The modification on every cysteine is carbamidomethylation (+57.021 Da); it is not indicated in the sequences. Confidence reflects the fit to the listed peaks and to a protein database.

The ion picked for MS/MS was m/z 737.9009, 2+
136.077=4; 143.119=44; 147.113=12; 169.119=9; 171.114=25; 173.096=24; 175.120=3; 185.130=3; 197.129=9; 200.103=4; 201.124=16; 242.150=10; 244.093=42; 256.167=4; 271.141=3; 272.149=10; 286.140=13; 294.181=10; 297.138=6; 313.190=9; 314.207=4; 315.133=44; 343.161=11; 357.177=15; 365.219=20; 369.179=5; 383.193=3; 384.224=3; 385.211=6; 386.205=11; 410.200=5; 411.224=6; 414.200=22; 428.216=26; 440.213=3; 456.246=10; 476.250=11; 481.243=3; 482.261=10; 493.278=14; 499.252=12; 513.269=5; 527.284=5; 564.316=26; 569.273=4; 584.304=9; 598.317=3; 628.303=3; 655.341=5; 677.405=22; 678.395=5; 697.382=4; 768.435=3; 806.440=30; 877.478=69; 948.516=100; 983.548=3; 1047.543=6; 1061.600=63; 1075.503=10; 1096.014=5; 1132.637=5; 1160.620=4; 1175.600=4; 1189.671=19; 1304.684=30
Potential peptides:
1. AVDGALAAELAQAFK - high, 99%
Calculated monoisotopic mass: 1473.7827 Da; Mass error: +3.1 ppm; Bond coverage: 13 of 14; Source protein: Acetyltransferase component of pyruvate dehydrogenase complex (aceF, Q57D12); Organism: Brucella abortus; Observed mass: 1473.787 Da
Explained peaks: y1+ = 147.113 | y2+ = 294.181 | y3+ = 365.219 | y4+ = 493.278 | y5+ = 564.316 | y6+ = 677.405 | y7+ = 806.440 | y8+ = 877.478 | y9+ = 948.516 | y10+ = 1061.600 | y11+ = 1132.637 | y12+ = 1189.671 | y13+ = 1304.684 | b2+ = 171.114 | b3+ = 286.140 | b4+ = 343.161 | b5+ = 414.200 | b6+ = 527.284 | b7+ = 598.317 | y4-NH3+ = 476.250 | a2+ = 143.119 | a5+ = 386.205 | internal-AL = 185.130 | internal-AQ = 200.103 | internal-GAL = 242.150 | internal-DGA = 244.093 | internal-ALA = 256.167 | internal-AQA = 271.141 | internal-LAQ = 313.190 | internal-DGAL = 357.177 | internal-LAQA = 384.224 | internal-LAAE = 385.211

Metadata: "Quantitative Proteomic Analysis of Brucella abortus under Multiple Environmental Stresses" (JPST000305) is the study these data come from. Organism of origin: Brucella abortus. Conditions of this sample: strain: 104-M; material: cells. The digesting enzyme was trypsin. Data were collected on Q Exactive.